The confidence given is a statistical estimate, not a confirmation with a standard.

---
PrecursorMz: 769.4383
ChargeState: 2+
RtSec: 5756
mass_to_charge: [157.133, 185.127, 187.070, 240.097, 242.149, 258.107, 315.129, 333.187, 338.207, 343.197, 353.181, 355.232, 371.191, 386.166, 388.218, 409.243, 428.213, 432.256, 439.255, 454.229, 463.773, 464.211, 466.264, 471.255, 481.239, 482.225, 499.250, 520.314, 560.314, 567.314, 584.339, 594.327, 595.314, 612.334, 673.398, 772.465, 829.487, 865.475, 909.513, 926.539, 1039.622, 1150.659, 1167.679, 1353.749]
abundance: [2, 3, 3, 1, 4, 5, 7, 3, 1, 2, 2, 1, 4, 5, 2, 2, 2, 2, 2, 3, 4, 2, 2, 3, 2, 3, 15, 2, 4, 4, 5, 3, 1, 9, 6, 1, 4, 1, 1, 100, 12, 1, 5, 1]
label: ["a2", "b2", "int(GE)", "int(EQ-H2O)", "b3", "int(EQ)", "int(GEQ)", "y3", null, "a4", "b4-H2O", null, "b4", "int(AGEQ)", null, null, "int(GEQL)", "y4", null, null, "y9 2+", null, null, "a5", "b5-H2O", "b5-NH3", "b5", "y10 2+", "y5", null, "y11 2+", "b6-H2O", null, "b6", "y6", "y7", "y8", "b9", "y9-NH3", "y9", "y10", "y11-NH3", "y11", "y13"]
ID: IAGEQLPGVIQVSAR, very strong, 99%
Mods: none | Formula: C67H116N20O21 | Monoisotopic mass: 1536.8624 Da | Mass error: -0.2 ppm | Matched intensity: 92% | Backbone bonds with an ion: 11 of 14 | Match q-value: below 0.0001 | Species: Enterocloster citroniae | Precursor neutral mass: 1536.862 Da | Residues the ladder does not order: I1-A2, S13-R15

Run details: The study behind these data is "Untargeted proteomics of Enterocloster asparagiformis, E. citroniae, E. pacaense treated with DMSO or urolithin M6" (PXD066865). Study of urolithin metabolism by gut Enterocloster species. Cultures of E. asparagiformis, E. citroniae and E. pacaense were treated with urolithin M6 or DMSO vehicle, and untargeted proteomics was used to find proteins induced by the urolithin, leading to a 10-hydroxy urolithin dehydroxylase operon (uxd). The sample: material: cell lysate; treatment: vehicle (DMSO); time: 4 h. Cleavage enzyme: trypsin. MS/MS acquired on Orbitrap Fusion.